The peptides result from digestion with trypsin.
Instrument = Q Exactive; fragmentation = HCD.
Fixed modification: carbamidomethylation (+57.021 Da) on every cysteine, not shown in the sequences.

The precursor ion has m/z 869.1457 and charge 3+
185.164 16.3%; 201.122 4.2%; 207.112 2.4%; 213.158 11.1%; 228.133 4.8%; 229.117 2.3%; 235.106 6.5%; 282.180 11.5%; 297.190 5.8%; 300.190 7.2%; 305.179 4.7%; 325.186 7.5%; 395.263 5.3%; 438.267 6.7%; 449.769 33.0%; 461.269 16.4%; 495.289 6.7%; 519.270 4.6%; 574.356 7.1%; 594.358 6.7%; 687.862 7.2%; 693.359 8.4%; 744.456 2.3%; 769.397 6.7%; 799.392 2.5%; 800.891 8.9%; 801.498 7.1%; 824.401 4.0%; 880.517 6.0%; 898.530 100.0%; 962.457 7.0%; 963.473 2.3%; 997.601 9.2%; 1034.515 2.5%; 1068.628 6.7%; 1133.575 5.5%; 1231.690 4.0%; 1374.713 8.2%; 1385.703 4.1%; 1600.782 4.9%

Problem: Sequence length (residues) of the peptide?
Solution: Its length is 25 residues.

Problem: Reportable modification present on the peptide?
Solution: None to report.

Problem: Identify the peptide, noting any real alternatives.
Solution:
#1 IVSLYAEKNDLQYAVPGGLIGVGTK	0.99

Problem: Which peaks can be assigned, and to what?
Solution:
m/z 305.18: y3
m/z 461.27: y5
m/z 574.36: y6
m/z 744.46: y8
m/z 898.53: y10
m/z 449.77: y10^2
m/z 997.60: y11
m/z 1068.63: y12
m/z 1231.69: y13
m/z 213.16: b2
m/z 300.19: b3
m/z 1133.58: b10
m/z 1374.71: b12
m/z 687.86: b12^2
m/z 769.40: b13^2
m/z 880.52: y10-18
m/z 282.18: b3-18
m/z 395.26: b4-18
m/z 185.16: a2
m/z 201.12: internal SL
m/z 207.11: internal YA-28
m/z 228.13: internal GGL
m/z 229.12: internal DL
m/z 235.11: internal YA
m/z 325.19: internal AVPG
m/z 438.27: internal PGGLI
m/z 495.29: internal PGGLIG

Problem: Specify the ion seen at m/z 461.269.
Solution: You are looking at y5 at m/z 461.269, which corresponds to the last 5 residues (GVGTK), charge 1+.